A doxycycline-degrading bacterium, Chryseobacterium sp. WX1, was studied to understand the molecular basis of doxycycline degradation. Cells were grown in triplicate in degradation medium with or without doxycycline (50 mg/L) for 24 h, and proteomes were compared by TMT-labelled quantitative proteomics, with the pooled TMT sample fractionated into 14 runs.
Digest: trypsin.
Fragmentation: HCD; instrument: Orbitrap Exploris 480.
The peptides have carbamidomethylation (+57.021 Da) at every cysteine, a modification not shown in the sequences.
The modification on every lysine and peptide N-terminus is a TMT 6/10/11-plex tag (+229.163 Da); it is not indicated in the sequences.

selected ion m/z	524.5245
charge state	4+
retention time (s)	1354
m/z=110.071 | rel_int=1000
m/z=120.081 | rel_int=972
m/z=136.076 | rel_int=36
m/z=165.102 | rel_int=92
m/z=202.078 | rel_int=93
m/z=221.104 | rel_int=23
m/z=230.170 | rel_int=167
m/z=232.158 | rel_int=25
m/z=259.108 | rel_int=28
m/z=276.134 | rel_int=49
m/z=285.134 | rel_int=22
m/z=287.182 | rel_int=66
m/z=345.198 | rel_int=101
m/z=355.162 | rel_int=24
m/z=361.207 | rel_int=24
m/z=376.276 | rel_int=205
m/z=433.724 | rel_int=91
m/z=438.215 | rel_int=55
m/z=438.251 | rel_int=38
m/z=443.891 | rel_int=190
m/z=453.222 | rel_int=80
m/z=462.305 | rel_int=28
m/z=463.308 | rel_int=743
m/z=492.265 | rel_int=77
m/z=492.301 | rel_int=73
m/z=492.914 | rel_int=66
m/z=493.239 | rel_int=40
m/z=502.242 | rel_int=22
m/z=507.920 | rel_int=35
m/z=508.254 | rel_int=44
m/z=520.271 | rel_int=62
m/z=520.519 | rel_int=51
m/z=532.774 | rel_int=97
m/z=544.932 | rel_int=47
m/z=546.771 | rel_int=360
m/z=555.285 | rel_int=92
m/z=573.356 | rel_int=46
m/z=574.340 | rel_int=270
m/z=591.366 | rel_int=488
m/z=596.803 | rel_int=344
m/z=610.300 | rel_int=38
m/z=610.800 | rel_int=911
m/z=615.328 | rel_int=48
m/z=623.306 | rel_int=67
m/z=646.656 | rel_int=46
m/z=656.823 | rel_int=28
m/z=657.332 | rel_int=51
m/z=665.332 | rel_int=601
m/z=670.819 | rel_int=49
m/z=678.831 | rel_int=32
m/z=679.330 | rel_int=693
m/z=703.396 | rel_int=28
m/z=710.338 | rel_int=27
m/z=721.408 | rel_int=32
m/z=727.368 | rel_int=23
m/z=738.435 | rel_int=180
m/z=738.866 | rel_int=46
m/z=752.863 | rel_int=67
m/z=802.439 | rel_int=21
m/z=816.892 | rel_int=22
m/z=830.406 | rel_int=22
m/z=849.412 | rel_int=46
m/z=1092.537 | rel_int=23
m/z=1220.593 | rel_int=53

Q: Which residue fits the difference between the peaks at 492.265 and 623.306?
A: Observed 131.041, residue mass 131.040, matched to methionine (M).

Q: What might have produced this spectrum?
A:
  DFMSRPEQHFQSK | very high

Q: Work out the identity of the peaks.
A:
110.071 immonium H
120.081 immonium F
230.170 intact tag
232.158 y2(2+)
276.134 internal-FQ
285.134 internal-HF
287.182 y3-H2O(2+)
345.198 b1
355.162 internal-PEQ
361.207 y4-NH3(2+)
376.276 y1
433.724 b5(2+)
438.251 y5(2+)
453.222 b9(3+)
463.308 y2
492.265 b2
502.242 b10(3+)
520.271 prec-NH3(4+)
520.519 prec-NH3(4+) 13C
544.932 b11(3+)
546.771 b7(2+)
573.356 y3-H2O
574.340 y3-NH3
591.366 y3
610.800 b8(2+)
615.328 y8(2+)
623.306 b3
670.819 b9-NH3(2+)
679.330 b9(2+)
710.338 b4
721.408 y4-NH3
738.435 y4
752.863 b10(2+)
816.892 b11(2+)
849.412 b5-NH3
1092.537 b7
1220.593 b8

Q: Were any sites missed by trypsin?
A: Missed cleavages: none.